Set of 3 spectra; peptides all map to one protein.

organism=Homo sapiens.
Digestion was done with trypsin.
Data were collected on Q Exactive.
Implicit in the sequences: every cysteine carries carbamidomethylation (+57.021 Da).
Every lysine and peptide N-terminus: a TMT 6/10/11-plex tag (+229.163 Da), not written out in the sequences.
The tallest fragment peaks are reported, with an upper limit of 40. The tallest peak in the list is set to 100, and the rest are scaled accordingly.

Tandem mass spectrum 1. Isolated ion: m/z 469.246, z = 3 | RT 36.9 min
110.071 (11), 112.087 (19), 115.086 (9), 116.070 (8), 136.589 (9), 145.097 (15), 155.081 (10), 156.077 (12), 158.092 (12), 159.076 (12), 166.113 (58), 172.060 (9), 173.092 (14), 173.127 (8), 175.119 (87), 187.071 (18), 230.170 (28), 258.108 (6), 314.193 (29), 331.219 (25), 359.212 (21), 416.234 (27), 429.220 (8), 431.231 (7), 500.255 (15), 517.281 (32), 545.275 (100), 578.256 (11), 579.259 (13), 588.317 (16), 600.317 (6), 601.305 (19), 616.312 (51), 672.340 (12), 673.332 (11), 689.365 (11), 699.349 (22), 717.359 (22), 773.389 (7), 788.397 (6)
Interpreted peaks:
ion	m/z
b3	545.275
y1	175.119
y2^2	166.113
b4	616.312
y4	517.281
y2-NH3	314.193
whole tag	230.170
b2	416.234
y2	331.219
b5	717.359
b5-H2O	699.349
b1	359.212
y5-NH3	601.305
immonium R-NH3	112.087
int(GE)	187.071
a4	588.317
y4-NH3	500.255
int(AT-CO)	145.097
int(AT)	173.092
y6-NH3	672.340
y1-NH3	158.092
int(GE-CO)	159.076
y6	689.365
int(AT-H2O)	155.081
y3-NH3	429.220
y7-NH3	773.389
y8^2	431.231
int(GEA)	258.108
y5-H2O	600.317
b6	788.397
Leading candidate: EGEATATADRR
P(correct): 99%

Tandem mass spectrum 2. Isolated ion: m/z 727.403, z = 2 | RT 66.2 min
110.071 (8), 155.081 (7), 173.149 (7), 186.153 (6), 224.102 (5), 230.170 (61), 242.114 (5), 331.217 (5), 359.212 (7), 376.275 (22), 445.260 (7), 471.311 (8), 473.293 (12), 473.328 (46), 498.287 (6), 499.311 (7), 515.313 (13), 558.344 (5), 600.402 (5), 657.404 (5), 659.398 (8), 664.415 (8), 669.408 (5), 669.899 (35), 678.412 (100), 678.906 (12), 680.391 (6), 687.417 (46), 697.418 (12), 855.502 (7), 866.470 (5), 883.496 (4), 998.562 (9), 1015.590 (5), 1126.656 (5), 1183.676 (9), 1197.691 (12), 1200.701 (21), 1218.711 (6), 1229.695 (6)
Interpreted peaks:
ion	m/z
precursor-H3PO4^2	678.412
whole tag	230.170
y2	473.328
y1	376.275
b2	515.313
b4-H3PO4	697.418
y6-H3PO4^2	499.311
b1	359.212
b2-NH3	498.287
a1	331.217
a3	600.402
b5-H3PO4	883.496
Leading candidate: ERLS[Phospho]WPK
P(correct): 99%

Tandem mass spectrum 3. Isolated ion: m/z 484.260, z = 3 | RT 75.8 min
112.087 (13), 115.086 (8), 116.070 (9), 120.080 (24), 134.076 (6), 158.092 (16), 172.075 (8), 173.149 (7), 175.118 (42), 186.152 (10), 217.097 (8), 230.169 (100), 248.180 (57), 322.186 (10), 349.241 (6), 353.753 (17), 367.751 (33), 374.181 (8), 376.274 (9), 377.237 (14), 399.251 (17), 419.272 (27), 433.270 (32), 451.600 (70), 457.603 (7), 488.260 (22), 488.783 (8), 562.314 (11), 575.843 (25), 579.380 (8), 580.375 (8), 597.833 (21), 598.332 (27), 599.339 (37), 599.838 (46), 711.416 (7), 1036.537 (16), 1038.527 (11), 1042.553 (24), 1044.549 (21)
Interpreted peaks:
ion	m/z
whole tag	230.169
precursor-H3PO4^3	451.600
y1	175.118
b2^2	367.751
b3^2	433.270
immonium F	120.080
y4-H3PO4	488.260
y1-NH3	158.092
b1	377.237
immonium R-NH3	112.087
y2	322.186
y6-H3PO4^2	488.783
a1	349.241
Leading candidate: FKMPS[Phospho]FR
P(correct): 99%

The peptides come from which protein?
Protein AHNAK2 (AHNAK2, Q8IVF2).